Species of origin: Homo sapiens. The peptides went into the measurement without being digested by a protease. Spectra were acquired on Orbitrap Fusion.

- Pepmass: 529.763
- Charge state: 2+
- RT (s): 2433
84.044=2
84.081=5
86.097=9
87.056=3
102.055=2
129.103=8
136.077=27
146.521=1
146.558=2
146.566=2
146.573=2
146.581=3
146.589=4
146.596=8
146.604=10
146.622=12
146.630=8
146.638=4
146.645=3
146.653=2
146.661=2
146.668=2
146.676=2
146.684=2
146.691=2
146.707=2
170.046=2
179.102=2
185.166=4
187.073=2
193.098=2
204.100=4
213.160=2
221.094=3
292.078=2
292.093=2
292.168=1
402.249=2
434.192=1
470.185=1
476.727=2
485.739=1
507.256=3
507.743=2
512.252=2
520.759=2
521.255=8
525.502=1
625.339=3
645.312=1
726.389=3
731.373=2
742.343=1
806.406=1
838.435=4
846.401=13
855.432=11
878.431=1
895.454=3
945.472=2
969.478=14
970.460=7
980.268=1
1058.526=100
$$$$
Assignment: YGYKITENA
Match probability: 99%
Modified residues: none | Elemental formula: C48H71N11O16 | Calculated monoisotopic mass: 1057.5080 Da | Share of listed intensity explained: 61% | Cleavages seen: 7 of 8 | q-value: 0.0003 | Organism: Homo sapiens | Observed mass: 1057.511 Da
What each peak is: immonium E-H2O 84.044; immonium K-NH3 84.081; immonium L/I 86.097; immonium N 87.056; immonium E 102.055; immonium Y 136.077; y2-NH3 187.073; a2 193.098; y2 204.100; b2 221.094; y4 434.192; b8-NH3++ 476.727; b4 512.252; p-H2O++ 520.759; p-NH3++ 521.255; b5 625.339; b6 726.389; y7 838.435; b7 855.432; y8-NH3 878.431; y8 895.454; b8 969.478; p 1058.526
Another precursor seems to contribute: IVDVDDQRV, charge 2, m/z 529.78; its peaks: b2 213.160; y3 402.249; y6 731.373; y7 846.401; y8 945.472